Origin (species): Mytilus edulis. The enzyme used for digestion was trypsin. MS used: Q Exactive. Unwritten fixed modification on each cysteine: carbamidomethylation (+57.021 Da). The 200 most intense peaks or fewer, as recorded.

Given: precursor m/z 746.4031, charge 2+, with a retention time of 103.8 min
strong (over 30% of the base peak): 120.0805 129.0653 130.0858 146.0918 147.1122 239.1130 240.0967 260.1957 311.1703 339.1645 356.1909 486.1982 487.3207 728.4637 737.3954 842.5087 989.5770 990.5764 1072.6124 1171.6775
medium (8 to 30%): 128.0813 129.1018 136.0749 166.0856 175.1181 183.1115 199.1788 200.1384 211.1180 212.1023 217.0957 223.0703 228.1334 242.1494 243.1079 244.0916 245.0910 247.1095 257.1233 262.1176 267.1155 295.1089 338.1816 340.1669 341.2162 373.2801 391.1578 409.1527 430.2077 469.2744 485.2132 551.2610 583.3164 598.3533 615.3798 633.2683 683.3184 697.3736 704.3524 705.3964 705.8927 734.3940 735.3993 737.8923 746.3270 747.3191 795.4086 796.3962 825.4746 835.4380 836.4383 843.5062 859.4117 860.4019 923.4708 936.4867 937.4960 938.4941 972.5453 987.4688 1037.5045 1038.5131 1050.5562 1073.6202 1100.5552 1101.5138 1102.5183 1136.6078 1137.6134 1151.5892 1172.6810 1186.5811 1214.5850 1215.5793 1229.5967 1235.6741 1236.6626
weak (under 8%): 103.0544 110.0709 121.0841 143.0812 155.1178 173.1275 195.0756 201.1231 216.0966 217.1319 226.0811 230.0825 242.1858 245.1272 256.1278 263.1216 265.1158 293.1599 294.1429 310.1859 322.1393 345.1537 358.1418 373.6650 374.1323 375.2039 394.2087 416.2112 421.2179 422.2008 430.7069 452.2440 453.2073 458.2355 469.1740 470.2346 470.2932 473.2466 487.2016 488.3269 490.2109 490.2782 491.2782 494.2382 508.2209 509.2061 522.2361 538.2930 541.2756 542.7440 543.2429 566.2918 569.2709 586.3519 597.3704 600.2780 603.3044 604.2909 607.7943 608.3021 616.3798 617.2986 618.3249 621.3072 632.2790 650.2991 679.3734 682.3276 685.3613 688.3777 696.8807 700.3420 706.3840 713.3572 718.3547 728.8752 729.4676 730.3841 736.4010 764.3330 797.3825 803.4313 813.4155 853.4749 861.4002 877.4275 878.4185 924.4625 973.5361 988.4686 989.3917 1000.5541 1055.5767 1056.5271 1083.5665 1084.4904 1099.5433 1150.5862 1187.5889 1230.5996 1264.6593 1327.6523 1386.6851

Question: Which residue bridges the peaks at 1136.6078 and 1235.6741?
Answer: Peak-to-peak difference 99.0663; matches valine (V), residue mass 99.0684.

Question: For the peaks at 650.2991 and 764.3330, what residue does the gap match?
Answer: The distance between the peaks is 114.0339, which fits the residue mass of asparagine (N), 114.0429.

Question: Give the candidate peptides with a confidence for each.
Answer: {"QQVM[Oxidation]FNLQNLIK": 0.99}

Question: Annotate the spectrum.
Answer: b3-NH3+ = 339.1645, b2-NH3+ = 240.0967, y8+ = 989.5770, y7+ = 842.5087, y1+ = 147.1122, imm. F = 120.0805, b2-H2O+ = 239.1130, y9-CH4SO+ = 1072.6124, b3+ = 356.1909, y10-CH4SO+ = 1171.6775, y4+ = 487.3207, y1-NH3+ = 130.0858, prec-H2O++ = 737.3954, y6+ = 728.4637, y2+ = 260.1957, b4-NH3+ = 486.1982, y8+ M+1 = 990.5764, b2+ = 257.1233, b9-H2O+ = 1101.5138, y1-H2O+ = 129.1018, y9+ = 1136.6078, FN internal = 262.1176, prec-H2O++ M+1 = 737.8923, b3-H2O+ = 338.1816, y5+ = 615.3798, QV internal = 228.1334, b7-H2O+ = 859.4117, VM[Oxidation] internal = 247.1095, b4-H2O+ = 485.2132, y10+ = 1235.6741, y10-CH4SO+ M+1 = 1172.6810, b7-NH3+ = 860.4019, y9-CH4SO+ M+1 = 1073.6202, b10-H2O+ = 1214.5850, y5-NH3+ = 598.3533, QV-CO internal = 200.1384, QN internal = 243.1079, b9-H2O+ M+1 = 1102.5183, M[Oxidation]F-CO internal = 267.1155, y3+ = 373.2801, y7+ M+1 = 843.5062, y9+ M+1 = 1137.6134, b8-H2O+ = 987.4688, LQ internal = 242.1494, M[Oxidation]F internal = 295.1089, LQNL internal = 469.2744, b3-NH3+ M+1 = 340.1669, y8-NH3+ = 972.5453, M[Oxidation]FN internal = 409.1527, b5-NH3+ = 633.2683, b10-H2O+ M+1 = 1215.5793, y7-NH3+ = 825.4746, NLI internal = 341.2162, b8-H2O+ M+1 = 988.4686, b7+ = 877.4275, b5-H2O+ = 632.2790, b6+ = 764.3330, y4-NH3+ = 470.2932, QVM[Oxidation]F internal = 522.2361, FN internal M+1 = 263.1216, NLQN internal = 470.2346, b4-NH3+ M+1 = 487.2016, y6+ M+1 = 729.4676, y2-H2O+ = 242.1858, b7-NH3+ M+1 = 861.4002, y4+ M+1 = 488.3269, y5+ M+1 = 616.3798, VM[Oxidation]FN internal = 508.2209, b5+ = 650.2991, imm. F M+1 = 121.0841, FNL internal = 375.2039, b6-CH4SO+ = 700.3420

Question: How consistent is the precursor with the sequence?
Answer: By calculation the m/z is 746.4030, which means an error of +0.1 ppm.